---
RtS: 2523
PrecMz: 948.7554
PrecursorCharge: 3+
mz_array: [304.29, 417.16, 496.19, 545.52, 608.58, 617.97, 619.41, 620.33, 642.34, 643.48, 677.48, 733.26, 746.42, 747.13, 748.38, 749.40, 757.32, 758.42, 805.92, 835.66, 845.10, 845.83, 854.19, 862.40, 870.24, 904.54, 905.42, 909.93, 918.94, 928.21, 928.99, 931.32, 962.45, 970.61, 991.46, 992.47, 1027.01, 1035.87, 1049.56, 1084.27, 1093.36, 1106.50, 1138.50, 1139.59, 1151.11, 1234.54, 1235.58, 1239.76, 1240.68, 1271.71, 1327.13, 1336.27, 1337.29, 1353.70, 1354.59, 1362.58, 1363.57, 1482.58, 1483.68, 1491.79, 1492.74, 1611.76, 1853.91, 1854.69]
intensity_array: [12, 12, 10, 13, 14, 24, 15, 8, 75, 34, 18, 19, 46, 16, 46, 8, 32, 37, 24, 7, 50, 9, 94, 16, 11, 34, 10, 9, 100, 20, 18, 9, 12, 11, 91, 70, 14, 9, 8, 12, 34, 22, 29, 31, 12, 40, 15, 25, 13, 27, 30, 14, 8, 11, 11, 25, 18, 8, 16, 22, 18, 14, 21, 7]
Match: (+304.21)-DQAENEDGAQENTFSM(+15.99)DPQLER, very strong
Formula: C109[13C]7H179N31[15N]2O48S
Theoretical neutral mass: 2843.2477 Da
Error: -1.2 ppm
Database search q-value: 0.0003
From protein: Dynamin-2 (DNM2, P50570)
Observed mass: 2843.244 Da
Residues whose order the peaks leave open: D1-A3, E6-D7, G8-A9, N12-T13, F14-S15, P18-Q19, E21-R22
Explained peaks: 304.29 = y2+; 417.16 = y3+; 642.34 = y5+; 757.32 = y6+; 904.54 = y7+; 1138.50 = y9+; 1353.70 = y11+; 677.48 = y11++; 1482.58 = y12+; 805.92 = y13++; 870.24 = y15++; 619.41 = b3+; 748.38 = b4+; 862.40 = b5+; 1106.50 = b7+; 1234.54 = b9+; 617.97 = b9++; 1362.58 = b10+; 1491.79 = b11+; 746.42 = b11++; 854.19 = b13++; 845.10 = b13-H2O++; 496.19 = y8++ or b6++; 991.46 = y8+ or b6+; 1853.91 = b14+ or y16+; 643.48 = y5+ 13C; 749.40 = b4+ 13C; 905.42 = y7+ 13C; 1235.58 = b9+ 13C; 1354.59 = y11+ 13C; 1363.57 = b10+ 13C; 1492.74 = b11+ 13C

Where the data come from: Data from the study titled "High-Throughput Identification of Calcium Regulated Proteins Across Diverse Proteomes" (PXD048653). The sample was obtained from Homo sapiens. HEK293T lysate mixed with EGTA, CaCl2, MgCl2 or both, heated 42-62 °C, soluble fraction collected; reduced, alkylated, SP3 cleanup, LysC/trypsin digestion, TMTpro labelling, fractionation; Orbitrap Eclipse LC-MS/MS. Sample details: strain: HEK293T; material: cell lysate, soluble fraction after heating; treatment: thermal gradient 42-62 °C (PISA); fraction: 2. Digestion was done with trypsin. The spectra come from Orbitrap Eclipse, and fragmentation was by CID. Low-resolution MS/MS; allow 0.5 m/z on fragment masses.